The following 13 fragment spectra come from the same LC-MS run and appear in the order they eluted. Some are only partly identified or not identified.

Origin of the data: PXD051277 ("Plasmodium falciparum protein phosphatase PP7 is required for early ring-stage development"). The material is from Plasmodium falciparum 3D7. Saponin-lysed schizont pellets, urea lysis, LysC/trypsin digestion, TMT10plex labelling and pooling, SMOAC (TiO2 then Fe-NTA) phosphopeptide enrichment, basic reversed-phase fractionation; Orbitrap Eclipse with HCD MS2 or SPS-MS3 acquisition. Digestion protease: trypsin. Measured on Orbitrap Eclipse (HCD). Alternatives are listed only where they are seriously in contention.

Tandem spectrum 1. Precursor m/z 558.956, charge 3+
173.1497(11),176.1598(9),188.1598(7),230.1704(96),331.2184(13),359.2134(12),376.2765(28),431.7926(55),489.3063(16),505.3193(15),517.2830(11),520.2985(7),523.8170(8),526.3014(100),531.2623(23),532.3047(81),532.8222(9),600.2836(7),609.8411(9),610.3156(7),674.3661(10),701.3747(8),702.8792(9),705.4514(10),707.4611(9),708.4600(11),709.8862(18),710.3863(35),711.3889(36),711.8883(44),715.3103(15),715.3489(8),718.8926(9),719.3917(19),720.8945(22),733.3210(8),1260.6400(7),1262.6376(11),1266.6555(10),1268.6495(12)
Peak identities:
376.2765 → y1+
505.3193 → y2+
431.7926 → y3++
489.3063 → y4++
359.2134 → b1+
531.2623 → b3+
523.8170 → y5-H3PO4++
609.8411 → y7-H3PO4++
600.2836 → b4-H3PO4+
715.3103 → b5-H3PO4+
331.2184 → a1+
526.3014 → prec-H3PO4+++
230.1704 → cleaved tag
Likeliest peptide: [TMT6plex]-EGDS[Phospho]DK[TMT6plex]EK[TMT6plex]
Estimated confidence: very high, 99%
Competing matches: none close
Elemental formula: C59[13C]12H119N13[15N]3O27P | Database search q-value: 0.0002 | Protein's organism: Plasmodium falciparum

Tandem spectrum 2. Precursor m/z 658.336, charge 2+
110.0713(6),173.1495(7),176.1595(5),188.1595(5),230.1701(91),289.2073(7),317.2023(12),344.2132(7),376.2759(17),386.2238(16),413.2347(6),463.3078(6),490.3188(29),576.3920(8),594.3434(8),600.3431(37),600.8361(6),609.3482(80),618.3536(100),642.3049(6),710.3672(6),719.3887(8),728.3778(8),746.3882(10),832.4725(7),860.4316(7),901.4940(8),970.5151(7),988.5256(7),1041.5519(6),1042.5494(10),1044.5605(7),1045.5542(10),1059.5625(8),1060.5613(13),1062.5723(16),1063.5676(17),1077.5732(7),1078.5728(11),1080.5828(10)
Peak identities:
376.2759 → y1+
490.3188 → y2+
719.3887 → y4+
832.4725 → y5+
317.2023 → b1+
901.4940 → y6-H3PO4+
386.2238 → b2-H3PO4+
728.3778 → b5-H3PO4+
289.2073 → a1+
609.3482 → prec-H3PO4++
230.1701 → cleaved tag
Likeliest peptide: [TMT6plex]-SS[Phospho]LNDNK[TMT6plex]
Estimated confidence: low, 50%
Competing matches: [TMT6plex]-SS[Phospho]INDNK[TMT6plex] (low, 50%)

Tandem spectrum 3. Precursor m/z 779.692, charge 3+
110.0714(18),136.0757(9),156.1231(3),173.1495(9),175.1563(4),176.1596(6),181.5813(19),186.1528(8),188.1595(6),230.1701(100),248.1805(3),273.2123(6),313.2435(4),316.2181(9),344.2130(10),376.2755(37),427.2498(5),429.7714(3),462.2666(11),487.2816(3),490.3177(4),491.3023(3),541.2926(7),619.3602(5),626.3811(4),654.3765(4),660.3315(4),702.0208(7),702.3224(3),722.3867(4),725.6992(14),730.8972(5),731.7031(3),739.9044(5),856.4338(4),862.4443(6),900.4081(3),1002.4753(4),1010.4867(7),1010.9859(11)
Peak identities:
376.2755 → y1+
491.3023 → y2+
619.3602 → y3+
862.4443 → y5+
344.2130 → b1+
660.3315 → y9-H3PO4++
427.2498 → b2-CH4SO+
541.2926 → b3-CH4SO+
654.3765 → b4-CH4SO+
856.4338 → b6-CH4SO+
316.2181 → a1+
230.1701 → cleaved tag
Likeliest peptide: [TMT6plex]-NM[Oxidation]NISDS[Phospho]TMRNEQDK[TMT6plex]
Estimated confidence: low, 50%
Competing matches: [TMT6plex]-NM[Oxidation]NISDST[Phospho]MRNEQDK[TMT6plex] (very low, 30%); [TMT6plex]-NM[Oxidation]NIS[Phospho]DSTMRNEQDK[TMT6plex] (very low, 5%)
Protein's organism: Plasmodium falciparum

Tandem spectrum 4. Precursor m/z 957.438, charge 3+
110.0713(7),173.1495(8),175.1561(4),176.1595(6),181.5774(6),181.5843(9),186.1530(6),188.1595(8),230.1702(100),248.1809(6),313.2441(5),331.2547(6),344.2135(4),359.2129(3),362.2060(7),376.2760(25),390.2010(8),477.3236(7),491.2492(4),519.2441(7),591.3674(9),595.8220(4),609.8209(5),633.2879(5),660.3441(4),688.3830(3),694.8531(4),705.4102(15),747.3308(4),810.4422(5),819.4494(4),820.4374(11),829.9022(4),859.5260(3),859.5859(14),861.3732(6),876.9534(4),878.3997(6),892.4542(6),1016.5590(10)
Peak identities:
376.2760 → y1+
477.3236 → y2+
591.3674 → y3+
705.4102 → y4+
820.4374 → y5+
1016.5590 → y7+
390.2010 → b1+
519.2441 → b2+
633.2879 → b3+
747.3308 → b4+
861.3732 → b5+
609.8209 → b6++
660.3441 → b7++
688.3830 → y4-NH3+
694.8531 → b8-H3PO4++
362.2060 → a1+
491.2492 → a2+
230.1702 → cleaved tag
Likeliest peptide: [TMT6plex]-C[Carbamidomethyl]ENNNK[TMT6plex]TS[Phospho]S[Phospho]SNPVDNNTK[TMT6plex]
Estimated confidence: low, 45%
Competing matches: [TMT6plex]-C[Carbamidomethyl]ENNNK[TMT6plex]TS[Phospho]SS[Phospho]NPVDNNTK[TMT6plex] (low, 40%); [TMT6plex]-C[Carbamidomethyl]ENNNK[TMT6plex]TSS[Phospho]S[Phospho]NPVDNNTK[TMT6plex] (very low, 5%)
Protein's organism: Plasmodium falciparum

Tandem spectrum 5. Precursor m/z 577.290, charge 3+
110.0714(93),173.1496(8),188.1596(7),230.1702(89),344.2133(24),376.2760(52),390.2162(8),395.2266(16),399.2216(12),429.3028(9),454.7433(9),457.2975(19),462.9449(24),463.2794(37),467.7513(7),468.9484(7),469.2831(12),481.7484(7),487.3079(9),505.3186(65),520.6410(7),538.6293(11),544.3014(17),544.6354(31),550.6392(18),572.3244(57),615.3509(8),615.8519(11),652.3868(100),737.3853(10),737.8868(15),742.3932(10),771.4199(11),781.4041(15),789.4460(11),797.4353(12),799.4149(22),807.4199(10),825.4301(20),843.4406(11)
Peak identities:
376.2760 → y1+
505.3186 → y2+
652.3868 → y3+
789.4460 → y4+
395.2266 → y4++
344.2133 → b1+
457.2975 → b2+
572.3244 → b3+
487.3079 → y2-H2O+
742.3932 → b5-H3PO4+
843.4406 → b6-H3PO4+
429.3028 → a2+
544.6354 → prec-H3PO4+++
110.0714 → H immonium
230.1702 → cleaved tag
Likeliest peptide: [TMT6plex]-NLDTS[Phospho]THFEK[TMT6plex]
Estimated confidence: low, 60%
Competing matches: [TMT6plex]-NLDT[Phospho]STHFEK[TMT6plex] (very low, 30%); [TMT6plex]-NLDTST[Phospho]HFEK[TMT6plex] (very low, 5%)
Protein's organism: Plasmodium falciparum

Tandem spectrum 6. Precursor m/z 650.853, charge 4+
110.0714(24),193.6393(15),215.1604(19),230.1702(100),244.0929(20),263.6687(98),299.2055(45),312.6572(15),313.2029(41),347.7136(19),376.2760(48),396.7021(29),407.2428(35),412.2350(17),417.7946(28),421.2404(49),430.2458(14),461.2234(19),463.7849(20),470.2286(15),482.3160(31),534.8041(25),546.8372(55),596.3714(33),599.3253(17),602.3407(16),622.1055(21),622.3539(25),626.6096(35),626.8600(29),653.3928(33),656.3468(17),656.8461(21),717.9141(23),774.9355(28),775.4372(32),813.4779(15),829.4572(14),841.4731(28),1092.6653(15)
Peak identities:
376.2760 → y1+
417.7946 → y3++
482.3160 → y4++
1092.6653 → y5+
546.8372 → y5++
596.3714 → y6++
653.3928 → y7++
717.9141 → y8++
774.9355 → y9++
193.6393 → b1++
312.6572 → b3++
470.2286 → b6++
263.6687 → b3-H3PO4++
313.2029 → b4-H3PO4++
396.7021 → b5-H2O++
841.4731 → b6-H3PO4+
421.2404 → b6-H3PO4++
461.2234 → b6-H2O++
534.8041 → b8-H3PO4++
599.3253 → b9-H3PO4++
656.3468 → b10-H3PO4++
244.0929 → int(NE)
230.1702 → cleaved tag
656.8461 → b10-H3PO4++ M+1
775.4372 → y9++ M+1
Likeliest peptide: [TMT6plex]-RAS[Phospho]VSEINENVEETK[TMT6plex]K[TMT6plex]
Estimated confidence: very high, 99%
Competing matches: none close
Elemental formula: C99[13C]12H190N26[15N]3O39P | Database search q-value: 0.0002 | Protein's organism: Plasmodium falciparum

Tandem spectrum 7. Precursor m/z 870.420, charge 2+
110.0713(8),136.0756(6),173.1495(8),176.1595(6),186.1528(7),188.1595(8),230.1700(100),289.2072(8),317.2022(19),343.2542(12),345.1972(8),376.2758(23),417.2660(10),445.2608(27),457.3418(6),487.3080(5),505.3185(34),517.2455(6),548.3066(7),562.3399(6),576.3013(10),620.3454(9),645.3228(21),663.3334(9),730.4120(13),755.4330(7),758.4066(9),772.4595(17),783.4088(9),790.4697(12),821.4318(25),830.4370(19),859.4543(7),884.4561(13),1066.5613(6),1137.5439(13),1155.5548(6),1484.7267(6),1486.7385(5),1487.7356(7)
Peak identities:
376.2758 → y1+
505.3185 → y2+
620.3454 → y3+
783.4088 → y4+
884.4561 → y5+
317.2022 → b1+
445.2608 → b2+
576.3013 → b3+
487.3080 → y2-H2O+
1066.5613 → y7-H3PO4+
663.3334 → y9-H3PO4++
645.3228 → b4-H3PO4+
758.4066 → b5-H3PO4+
859.4543 → b6-H3PO4+
1137.5439 → b8-H3PO4+
289.2072 → a1+
417.2660 → a2+
548.3066 → a3+
821.4318 → prec-H3PO4++
136.0756 → Y immonium
230.1700 → cleaved tag
Likeliest peptide: [TMT6plex]-SQMS[Phospho]ITYDEK[TMT6plex]
Estimated confidence: high, 90%
Competing matches: [TMT6plex]-SQMSIT[Phospho]YDEK[TMT6plex] (very low, 10%)
Elemental formula: C66[13C]8H121N14[15N]2O27PS | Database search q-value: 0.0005 | Protein's organism: Plasmodium falciparum

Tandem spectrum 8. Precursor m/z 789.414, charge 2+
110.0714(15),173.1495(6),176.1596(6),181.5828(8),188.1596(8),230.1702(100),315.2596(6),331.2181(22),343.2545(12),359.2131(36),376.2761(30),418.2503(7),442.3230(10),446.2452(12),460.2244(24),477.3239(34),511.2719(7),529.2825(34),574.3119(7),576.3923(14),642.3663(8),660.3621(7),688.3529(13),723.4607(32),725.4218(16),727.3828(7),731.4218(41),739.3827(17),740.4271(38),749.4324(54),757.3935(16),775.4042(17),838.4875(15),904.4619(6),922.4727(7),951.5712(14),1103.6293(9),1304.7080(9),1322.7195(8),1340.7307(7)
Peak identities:
376.2761 → y1+
477.3239 → y2+
576.3923 → y3+
723.4607 → y4+
838.4875 → y5+
951.5712 → y6+
359.2131 → b1+
446.2452 → b2+
529.2825 → b3-H3PO4+
642.3663 → b4-H3PO4+
757.3935 → b5-H3PO4+
904.4619 → b6-H3PO4+
331.2181 → a1+
418.2503 → a2+
740.4271 → prec-H3PO4++
230.1702 → cleaved tag
Likeliest peptide: [TMT6plex]-EST[Phospho]LDFVTK[TMT6plex]
Estimated confidence: very high, 98%
Competing matches: none close
Elemental formula: C62[13C]8H115N12[15N]2O24P | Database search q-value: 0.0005 | Protein's organism: Plasmodium falciparum

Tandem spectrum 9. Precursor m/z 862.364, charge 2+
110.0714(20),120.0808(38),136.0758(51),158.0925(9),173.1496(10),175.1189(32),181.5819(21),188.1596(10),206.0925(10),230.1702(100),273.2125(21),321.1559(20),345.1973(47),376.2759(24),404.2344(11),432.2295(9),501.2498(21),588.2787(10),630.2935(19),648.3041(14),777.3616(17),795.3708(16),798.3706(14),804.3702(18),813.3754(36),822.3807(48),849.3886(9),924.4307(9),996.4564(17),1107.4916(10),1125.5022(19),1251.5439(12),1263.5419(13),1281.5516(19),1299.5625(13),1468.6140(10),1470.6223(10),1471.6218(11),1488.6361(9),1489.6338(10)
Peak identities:
175.1189 → y1+
501.2498 → y3+
588.2787 → y4+
849.3886 → y6+
996.4564 → y7+
1125.5022 → y8+
345.1973 → b1+
432.2295 → b2+
158.0925 → y1-NH3+
321.1559 → y2-NH3+
1107.4916 → y8-H2O+
1281.5516 → y10-H3PO4+
630.2935 → b4-H3PO4+
777.3616 → b5-H3PO4+
924.4307 → b6-H3PO4+
404.2344 → a2+
813.3754 → prec-H3PO4++
120.0808 → F immonium
136.0758 → Y immonium
230.1702 → cleaved tag
Likeliest peptide: [TMT6plex]-DSS[Phospho]EFFNSYYR
Estimated confidence: very high, 99%
Competing matches: none close
Elemental formula: C72[13C]4H104N16[15N]O27P | Protein's organism: Plasmodium falciparum

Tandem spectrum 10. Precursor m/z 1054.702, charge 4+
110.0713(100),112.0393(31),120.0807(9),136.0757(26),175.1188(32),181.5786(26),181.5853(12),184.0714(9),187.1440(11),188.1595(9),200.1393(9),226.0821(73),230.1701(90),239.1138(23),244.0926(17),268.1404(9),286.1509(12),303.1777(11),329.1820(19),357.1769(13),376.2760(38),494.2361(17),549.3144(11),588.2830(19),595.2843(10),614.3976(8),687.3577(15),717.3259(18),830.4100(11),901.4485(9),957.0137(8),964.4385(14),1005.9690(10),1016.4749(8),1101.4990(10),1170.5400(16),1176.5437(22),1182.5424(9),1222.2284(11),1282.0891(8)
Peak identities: -
Likeliest peptide: unknown

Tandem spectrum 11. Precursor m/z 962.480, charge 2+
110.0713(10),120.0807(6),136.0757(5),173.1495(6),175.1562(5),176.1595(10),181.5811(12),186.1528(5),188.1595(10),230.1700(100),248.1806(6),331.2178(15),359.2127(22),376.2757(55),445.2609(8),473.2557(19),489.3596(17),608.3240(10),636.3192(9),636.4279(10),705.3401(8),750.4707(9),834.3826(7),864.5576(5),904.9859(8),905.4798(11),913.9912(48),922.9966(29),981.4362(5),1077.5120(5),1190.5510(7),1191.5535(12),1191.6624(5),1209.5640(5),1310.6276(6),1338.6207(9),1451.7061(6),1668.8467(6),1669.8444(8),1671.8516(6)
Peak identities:
376.2757 → y1+
489.3596 → y2+
636.4279 → y3+
750.4707 → y4+
1451.7061 → y9+
359.2127 → b1+
473.2557 → b2+
636.3192 → b3+
705.3401 → b4-H3PO4+
834.3826 → b5-H3PO4+
1190.5510 → b8-H3PO4+
331.2178 → a1+
445.2609 → a2+
608.3240 → a3+
120.0807 → F immonium
136.0757 → Y immonium
230.1700 → cleaved tag
Likeliest peptide: [TMT6plex]-ENYS[Phospho]EELNFIK[TMT6plex]
Estimated confidence: very high, 99%
Competing matches: none close
Elemental formula: C78[13C]8H133N16[15N]2O29P | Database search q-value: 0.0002 | Protein's organism: Plasmodium falciparum

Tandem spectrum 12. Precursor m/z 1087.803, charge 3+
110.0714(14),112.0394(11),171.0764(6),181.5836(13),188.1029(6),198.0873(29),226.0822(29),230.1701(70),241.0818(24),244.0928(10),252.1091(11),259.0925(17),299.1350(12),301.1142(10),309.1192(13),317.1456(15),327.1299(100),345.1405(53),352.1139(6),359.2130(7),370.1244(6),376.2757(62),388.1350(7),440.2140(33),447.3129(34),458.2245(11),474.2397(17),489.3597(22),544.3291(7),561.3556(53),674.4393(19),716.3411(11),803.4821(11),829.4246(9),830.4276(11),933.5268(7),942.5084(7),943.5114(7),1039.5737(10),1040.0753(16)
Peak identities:
376.2757 → y1+
447.3129 → y2+
561.3556 → y3+
674.4393 → y4+
803.4821 → y5+
244.0928 → b2+
345.1405 → b3+
458.2245 → b4+
544.3291 → y3-NH3+
716.3411 → y10-NH3++
226.0822 → b2-H2O+
327.1299 → b3-H2O+
440.2140 → b4-H2O+
317.1456 → a3+
241.0818 → int(EE-H2O)
252.1091 → int(HN)
259.0925 → int(EE)
370.1244 → int(EEE-H2O)
388.1350 → int(EEE)
110.0714 → H immonium
230.1701 → cleaved tag
Likeliest peptide: [Acetyl]-SNTLIS[Phospho]NES[Phospho]VHNSEVEEEEEEINAK[TMT6plex]
Estimated confidence: very low, 30%
Competing matches: [Acetyl]-SNTLIS[Phospho]NESVHNS[Phospho]EVEEEEEEINAK[TMT6plex] (very low, 30%); [Acetyl]-SNTLISNES[Phospho]VHNS[Phospho]EVEEEEEEINAK[TMT6plex] (very low, 30%)
Protein's organism: Plasmodium falciparum

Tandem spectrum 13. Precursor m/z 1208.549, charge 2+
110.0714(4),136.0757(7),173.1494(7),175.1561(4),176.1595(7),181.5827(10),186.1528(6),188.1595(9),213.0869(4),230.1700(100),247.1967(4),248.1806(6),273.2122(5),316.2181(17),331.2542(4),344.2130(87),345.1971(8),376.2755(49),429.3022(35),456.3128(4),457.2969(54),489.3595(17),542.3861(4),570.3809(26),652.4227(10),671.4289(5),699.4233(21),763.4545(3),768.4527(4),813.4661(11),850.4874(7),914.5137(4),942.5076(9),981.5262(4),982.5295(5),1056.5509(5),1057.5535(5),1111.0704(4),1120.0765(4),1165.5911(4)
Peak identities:
376.2755 → y1+
489.3595 → y2+
652.4227 → y3+
344.2130 → b1+
457.2969 → b2+
570.3809 → b3+
699.4233 → b4+
813.4661 → b5+
942.5076 → b6+
1056.5509 → b7+
763.4545 → y4-H2O+
850.4874 → y5-H3PO4+
981.5262 → y6-H3PO4+
316.2181 → a1+
429.3022 → a2+
542.3861 → a3+
671.4289 → a4+
914.5137 → a6+
136.0757 → Y immonium
230.1700 → cleaved tag
982.5295 → y6-H3PO4+ M+1
1057.5535 → b7+ M+1
Likeliest peptide: [TMT6plex]-NILENENS[Phospho]NMS[Phospho]EYIK[TMT6plex]
Estimated confidence: very high, 99%
Competing matches: none close
Elemental formula: C91[13C]8H162N22[15N]2O39P2S | Protein's organism: Plasmodium falciparum